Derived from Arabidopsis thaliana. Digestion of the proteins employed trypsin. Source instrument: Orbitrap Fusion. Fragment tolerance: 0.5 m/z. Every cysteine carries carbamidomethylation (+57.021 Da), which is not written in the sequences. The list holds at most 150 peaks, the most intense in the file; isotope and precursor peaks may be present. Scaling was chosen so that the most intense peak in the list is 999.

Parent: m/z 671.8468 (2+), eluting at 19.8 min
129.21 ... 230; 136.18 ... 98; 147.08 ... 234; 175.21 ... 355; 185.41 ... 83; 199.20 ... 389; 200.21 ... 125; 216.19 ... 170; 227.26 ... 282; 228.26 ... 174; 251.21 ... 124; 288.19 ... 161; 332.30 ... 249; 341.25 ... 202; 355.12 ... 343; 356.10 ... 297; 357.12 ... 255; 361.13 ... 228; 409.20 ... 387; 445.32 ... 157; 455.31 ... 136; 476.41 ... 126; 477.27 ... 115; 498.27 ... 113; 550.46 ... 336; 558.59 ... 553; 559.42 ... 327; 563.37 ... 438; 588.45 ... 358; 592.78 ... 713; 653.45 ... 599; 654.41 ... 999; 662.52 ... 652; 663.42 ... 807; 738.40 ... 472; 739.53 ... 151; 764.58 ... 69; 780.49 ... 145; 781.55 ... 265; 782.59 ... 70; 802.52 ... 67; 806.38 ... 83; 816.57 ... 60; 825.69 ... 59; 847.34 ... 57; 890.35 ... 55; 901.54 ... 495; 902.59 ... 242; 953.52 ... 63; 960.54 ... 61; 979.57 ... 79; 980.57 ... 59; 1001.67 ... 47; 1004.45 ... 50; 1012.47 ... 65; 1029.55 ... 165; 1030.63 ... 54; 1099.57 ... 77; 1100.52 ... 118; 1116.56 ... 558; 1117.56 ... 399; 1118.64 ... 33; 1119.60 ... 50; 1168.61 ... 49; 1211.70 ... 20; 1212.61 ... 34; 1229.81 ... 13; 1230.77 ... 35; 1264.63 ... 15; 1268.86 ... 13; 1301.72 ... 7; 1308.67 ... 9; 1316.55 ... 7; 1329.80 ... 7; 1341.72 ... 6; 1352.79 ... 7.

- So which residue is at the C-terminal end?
  Arginine (R)

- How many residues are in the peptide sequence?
  Its length is 11 residues.

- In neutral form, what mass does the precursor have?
  Take the m/z, subtract 1.00728, multiply what remains by 2, and you get 1341.679 Da.

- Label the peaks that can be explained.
  175.21 y1+ | 409.20 y3+ | 738.40 y6+ | 901.54 y7+ | 1029.55 y8+ | 1116.56 y9+ | 227.26 b2+ | 1168.61 b10+ | 1012.47 y8-NH3+ | 1099.57 y9-NH3+ | 1211.70 y10-H2O+ | 1212.61 y10-NH3+ | 802.52 b7-H2O+ | 199.20 a2+ | 662.52 prec-H2O++ | 136.18 immonium Y | 739.53 y6+ M+1 | 902.59 y7+ M+1 | 1030.63 y8+ M+1 | 1117.56 y9+ M+1

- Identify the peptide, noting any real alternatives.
  LLSQYSQNPHR
Match confidence: almost certain, 99%

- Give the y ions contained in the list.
  y1, y3, y6, y7, y8 and y9.

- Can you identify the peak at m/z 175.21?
  That peak, m/z 175.21, is y1+: the last residue (R), charge 1+.